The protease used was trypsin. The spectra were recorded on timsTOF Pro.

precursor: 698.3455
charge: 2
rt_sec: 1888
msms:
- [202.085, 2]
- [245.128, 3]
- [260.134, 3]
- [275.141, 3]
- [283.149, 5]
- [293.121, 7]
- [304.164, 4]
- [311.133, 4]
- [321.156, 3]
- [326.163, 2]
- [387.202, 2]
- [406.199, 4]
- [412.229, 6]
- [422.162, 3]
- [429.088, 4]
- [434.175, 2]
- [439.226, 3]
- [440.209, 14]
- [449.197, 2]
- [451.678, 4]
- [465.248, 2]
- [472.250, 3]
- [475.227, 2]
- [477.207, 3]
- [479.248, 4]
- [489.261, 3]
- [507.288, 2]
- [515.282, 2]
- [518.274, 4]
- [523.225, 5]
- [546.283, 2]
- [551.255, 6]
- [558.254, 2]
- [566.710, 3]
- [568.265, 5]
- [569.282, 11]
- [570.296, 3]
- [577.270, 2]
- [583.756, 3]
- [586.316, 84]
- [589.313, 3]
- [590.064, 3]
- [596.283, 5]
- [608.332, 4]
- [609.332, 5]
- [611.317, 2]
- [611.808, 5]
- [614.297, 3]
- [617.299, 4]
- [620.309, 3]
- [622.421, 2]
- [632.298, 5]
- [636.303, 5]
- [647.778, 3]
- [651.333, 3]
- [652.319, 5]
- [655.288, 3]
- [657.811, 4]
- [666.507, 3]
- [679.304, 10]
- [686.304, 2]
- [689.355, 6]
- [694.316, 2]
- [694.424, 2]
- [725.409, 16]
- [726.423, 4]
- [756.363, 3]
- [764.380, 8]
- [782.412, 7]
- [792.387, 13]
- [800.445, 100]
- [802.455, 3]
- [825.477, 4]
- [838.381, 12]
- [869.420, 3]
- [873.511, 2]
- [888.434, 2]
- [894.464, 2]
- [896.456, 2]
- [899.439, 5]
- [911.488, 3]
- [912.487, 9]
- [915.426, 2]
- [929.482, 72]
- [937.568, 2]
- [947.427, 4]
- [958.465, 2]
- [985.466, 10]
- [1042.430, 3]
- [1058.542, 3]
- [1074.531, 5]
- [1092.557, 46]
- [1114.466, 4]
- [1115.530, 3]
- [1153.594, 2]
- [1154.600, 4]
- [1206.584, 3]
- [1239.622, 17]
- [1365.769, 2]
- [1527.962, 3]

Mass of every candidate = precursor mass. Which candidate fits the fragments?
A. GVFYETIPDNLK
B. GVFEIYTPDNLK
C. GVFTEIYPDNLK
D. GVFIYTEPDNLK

Choose A, GVFYETIPDNLK.

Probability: 90%
Fragment annotation: 489.261 -> y4 | 586.316 -> y5 | 800.445 -> y7 | 929.482 -> y8 | 465.248 -> y8++ | 1092.557 -> y9 | 1239.622 -> y10 | 620.309 -> y10++ | 304.164 -> b3 | 596.283 -> b5 | 569.282 -> y5-NH3 | 911.488 -> y8-H2O | 1074.531 -> y9-H2O | 611.317 -> y10-H2O++ | 611.808 -> y10-NH3++ | 679.304 -> b6-H2O | 792.387 -> b7-H2O | 689.355 -> prec-H2O++ | 440.209 -> int(IPDN)